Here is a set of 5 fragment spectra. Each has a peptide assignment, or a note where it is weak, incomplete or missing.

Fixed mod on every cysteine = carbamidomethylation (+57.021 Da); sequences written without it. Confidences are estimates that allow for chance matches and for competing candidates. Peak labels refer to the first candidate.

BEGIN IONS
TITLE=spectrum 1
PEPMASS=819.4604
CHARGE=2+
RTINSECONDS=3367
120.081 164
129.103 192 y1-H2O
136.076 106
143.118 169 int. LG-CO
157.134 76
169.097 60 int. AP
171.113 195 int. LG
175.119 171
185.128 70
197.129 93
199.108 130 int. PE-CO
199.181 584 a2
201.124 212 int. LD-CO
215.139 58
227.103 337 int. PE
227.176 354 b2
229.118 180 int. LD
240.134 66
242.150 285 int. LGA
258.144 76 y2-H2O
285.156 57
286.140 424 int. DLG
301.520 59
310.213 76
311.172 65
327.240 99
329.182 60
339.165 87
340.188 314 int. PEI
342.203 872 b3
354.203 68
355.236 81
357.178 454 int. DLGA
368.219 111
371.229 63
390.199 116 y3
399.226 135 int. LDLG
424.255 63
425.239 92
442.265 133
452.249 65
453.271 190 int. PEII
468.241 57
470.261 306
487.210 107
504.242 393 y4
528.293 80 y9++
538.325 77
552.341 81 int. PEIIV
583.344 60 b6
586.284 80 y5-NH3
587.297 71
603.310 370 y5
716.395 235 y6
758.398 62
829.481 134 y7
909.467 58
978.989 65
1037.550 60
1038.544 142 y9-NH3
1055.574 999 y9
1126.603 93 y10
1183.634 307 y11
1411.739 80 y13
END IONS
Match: LLDLGAPEIIVNNEK
Probability: 99%
Mods: none; Elemental formula: C73H124N18O24; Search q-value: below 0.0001; Protein: DNA-directed RNA polymerase subunit beta' (rpoC, A0ABY6I9X6); Location: 357-371; Species: Streptomyces peucetius

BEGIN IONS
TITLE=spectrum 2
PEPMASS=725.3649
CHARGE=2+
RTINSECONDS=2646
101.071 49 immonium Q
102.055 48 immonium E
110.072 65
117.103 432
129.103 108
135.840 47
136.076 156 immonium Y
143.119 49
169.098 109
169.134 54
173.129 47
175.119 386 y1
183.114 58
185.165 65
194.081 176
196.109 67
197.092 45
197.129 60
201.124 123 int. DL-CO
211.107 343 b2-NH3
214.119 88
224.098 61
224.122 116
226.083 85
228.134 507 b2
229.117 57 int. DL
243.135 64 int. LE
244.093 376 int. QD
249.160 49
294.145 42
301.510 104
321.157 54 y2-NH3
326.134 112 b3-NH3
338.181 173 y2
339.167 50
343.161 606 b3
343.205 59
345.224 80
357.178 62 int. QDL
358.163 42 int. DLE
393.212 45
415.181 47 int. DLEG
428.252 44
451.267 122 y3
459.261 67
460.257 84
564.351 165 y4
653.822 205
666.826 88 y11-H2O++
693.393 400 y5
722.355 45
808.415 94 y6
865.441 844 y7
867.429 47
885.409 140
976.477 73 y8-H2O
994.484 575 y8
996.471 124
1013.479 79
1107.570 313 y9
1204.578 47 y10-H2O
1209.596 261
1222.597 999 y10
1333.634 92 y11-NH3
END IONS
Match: VQDLEGDELLYR
Probability: 99%
Mods: none; Elemental formula: C63H100N16O23; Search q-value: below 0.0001; Protein: DNA-directed RNA polymerase subunit beta' (rpoC, A0ABY6I9X6); Location: 231-242; Species: Streptomyces peucetius

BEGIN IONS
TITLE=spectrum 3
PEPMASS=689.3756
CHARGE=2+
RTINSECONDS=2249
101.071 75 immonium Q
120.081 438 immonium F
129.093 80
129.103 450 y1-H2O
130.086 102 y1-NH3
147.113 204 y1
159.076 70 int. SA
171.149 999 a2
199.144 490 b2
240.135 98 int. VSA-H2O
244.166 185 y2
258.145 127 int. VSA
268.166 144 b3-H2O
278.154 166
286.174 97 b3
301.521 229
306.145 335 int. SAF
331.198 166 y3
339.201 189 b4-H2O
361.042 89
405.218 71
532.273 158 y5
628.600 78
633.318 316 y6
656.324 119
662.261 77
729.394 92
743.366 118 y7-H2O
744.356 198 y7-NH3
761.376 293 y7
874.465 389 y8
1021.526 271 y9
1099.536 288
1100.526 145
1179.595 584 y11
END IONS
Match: VVSAFLQTSNSPK
Probability: 99%
Mods: none; Elemental formula: C61H100N16O20; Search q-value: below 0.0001; Protein: DNA-directed RNA polymerase subunit beta' (rpoC, A0ABY6I9X6); Location: 298-310; Species: Streptomyces peucetius

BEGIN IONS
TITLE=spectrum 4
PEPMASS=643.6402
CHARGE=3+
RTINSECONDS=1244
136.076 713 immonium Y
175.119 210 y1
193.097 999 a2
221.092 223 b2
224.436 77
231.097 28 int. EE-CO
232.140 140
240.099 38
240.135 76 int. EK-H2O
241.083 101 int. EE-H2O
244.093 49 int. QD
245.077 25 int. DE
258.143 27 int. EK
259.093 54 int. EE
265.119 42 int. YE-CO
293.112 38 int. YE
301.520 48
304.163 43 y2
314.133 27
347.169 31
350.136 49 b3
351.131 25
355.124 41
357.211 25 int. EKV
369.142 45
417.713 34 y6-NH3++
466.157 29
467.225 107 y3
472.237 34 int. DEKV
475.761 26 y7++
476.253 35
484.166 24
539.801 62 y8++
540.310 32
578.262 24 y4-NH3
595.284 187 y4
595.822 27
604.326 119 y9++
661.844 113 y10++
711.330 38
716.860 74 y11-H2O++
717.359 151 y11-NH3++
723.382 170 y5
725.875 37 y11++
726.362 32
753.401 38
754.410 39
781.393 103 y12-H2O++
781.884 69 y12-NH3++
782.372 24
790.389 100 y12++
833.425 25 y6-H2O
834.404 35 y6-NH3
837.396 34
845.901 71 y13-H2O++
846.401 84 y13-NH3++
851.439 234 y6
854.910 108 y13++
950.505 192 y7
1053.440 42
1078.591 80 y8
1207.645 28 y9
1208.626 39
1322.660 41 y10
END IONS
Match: GYEEQDEKVQKQYER
Probability: 99%
Mods: none; Elemental formula: C82H125N23O31; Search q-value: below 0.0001; Protein: DNA-directed RNA polymerase subunit beta' (rpoC, A0ABY6I9X6); Location: 743-757; Species: Streptomyces peucetius

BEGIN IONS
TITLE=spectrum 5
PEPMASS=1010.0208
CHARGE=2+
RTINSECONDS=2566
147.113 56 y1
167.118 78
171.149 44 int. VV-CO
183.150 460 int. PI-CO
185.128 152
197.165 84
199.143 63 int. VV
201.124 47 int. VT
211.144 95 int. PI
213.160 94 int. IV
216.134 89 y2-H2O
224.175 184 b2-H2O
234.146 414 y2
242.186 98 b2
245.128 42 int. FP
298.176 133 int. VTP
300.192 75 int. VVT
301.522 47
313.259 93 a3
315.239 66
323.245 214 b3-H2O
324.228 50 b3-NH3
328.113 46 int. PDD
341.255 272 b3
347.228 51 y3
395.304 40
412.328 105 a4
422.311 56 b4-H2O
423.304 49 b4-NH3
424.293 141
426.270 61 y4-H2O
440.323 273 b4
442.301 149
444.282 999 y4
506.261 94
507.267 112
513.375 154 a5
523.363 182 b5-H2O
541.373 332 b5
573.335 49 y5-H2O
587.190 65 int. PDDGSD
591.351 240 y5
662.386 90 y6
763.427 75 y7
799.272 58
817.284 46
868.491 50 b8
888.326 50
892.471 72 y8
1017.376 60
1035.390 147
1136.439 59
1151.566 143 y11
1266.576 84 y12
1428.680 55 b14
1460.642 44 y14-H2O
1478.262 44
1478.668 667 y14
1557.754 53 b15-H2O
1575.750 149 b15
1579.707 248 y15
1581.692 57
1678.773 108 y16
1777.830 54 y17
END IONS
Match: KIVVTPDDGSDETAFPISK
Probability: 50%
Not ruled out: KLVVTPDDGSDETAFPISK (50%)
Mass alone cannot separate the I and L versions.

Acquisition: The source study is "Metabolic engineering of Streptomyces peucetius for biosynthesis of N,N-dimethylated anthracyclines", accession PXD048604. Sample origin: Streptomyces peucetius subsp. caesius. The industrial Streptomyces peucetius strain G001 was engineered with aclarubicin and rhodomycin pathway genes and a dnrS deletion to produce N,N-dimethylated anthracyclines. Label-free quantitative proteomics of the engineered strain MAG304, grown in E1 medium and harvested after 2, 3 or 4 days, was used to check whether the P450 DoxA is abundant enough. Digestion enzyme: trypsin. Peptides were fragmented with HCD and the spectra were recorded on Q Exactive HF.